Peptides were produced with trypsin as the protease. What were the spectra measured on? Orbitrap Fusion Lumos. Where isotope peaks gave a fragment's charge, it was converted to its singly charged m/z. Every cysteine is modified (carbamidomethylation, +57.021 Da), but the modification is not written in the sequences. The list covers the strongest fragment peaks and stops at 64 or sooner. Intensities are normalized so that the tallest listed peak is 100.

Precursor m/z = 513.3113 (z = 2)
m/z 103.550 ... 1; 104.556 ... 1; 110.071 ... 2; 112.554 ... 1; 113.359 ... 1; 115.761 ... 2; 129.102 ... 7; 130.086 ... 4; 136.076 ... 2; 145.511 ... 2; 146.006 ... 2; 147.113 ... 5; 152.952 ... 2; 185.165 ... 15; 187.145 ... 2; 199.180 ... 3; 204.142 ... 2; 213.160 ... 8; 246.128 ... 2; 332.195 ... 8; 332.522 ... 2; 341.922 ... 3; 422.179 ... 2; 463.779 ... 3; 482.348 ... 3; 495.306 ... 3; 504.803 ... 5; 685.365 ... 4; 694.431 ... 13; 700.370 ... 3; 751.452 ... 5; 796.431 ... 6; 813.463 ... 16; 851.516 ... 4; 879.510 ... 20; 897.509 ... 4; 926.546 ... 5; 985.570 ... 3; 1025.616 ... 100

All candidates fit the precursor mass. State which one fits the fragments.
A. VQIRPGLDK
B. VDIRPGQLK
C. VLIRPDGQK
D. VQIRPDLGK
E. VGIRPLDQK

C, that is, VLIRPDGQK.

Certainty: fairly high, 90%
Peak assignments:
1025.62,p+
879.51,b8+
813.46,y7+
185.17,a2+
694.43,b6+
213.16,b2+
332.20,y3+
129.10,y1-H2O+
796.43,y7-NH3+
751.45,b7+
147.11,y1+
926.55,y8+
504.80,p-NH3++
130.09,y1-NH3+
851.52,a8+
463.78,y8++
482.35,b4+
700.37,y6+